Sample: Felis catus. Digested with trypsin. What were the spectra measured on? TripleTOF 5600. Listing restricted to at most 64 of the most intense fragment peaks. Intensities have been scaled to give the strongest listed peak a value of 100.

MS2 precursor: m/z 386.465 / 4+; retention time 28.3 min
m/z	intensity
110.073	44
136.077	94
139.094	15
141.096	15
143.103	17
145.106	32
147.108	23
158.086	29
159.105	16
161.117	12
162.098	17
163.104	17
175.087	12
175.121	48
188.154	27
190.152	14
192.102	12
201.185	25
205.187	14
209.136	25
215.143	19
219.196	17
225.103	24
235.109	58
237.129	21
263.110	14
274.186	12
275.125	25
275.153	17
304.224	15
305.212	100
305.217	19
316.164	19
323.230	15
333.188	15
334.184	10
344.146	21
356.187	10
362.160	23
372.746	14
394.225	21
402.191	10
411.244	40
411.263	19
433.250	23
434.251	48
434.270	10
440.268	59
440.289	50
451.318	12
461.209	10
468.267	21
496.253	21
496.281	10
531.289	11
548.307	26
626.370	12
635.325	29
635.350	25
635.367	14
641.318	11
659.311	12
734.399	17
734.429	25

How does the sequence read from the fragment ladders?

The precursor appears at m/z 386.465 with charge 4+; its neutral mass is 1541.831 Da.

Reading from the C-terminal end, the y series starts at water plus a proton (19.018):
y1 175.121: +156.103 = R
y2 274.186: +99.065 = V
y3 411.244: +137.058 = H
y4 548.307: +137.063 = H
y5 635.325: +87.018 = S
y6 734.399: +99.074 = V
How far from the last y ion to MH+? 808.44 = residues left unassigned

These steps get as far as [808.44 Da]VSHHVR, leaving the gaps open.

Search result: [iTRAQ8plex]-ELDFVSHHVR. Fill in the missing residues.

808.44 Da is [iTRAQ8plex]-ELDF, whose residues add up to 808.427.
Whole peptide: calculated 1541.826 Da, measured 1541.831.

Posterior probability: 0.99
What each peak is:
imm(H)	110.073
y1	175.121
y2	274.186
tag ion	305.212
y3-NH3	394.225
y3	411.244
b1	434.251
y4	548.307
y5	635.325
y6	734.399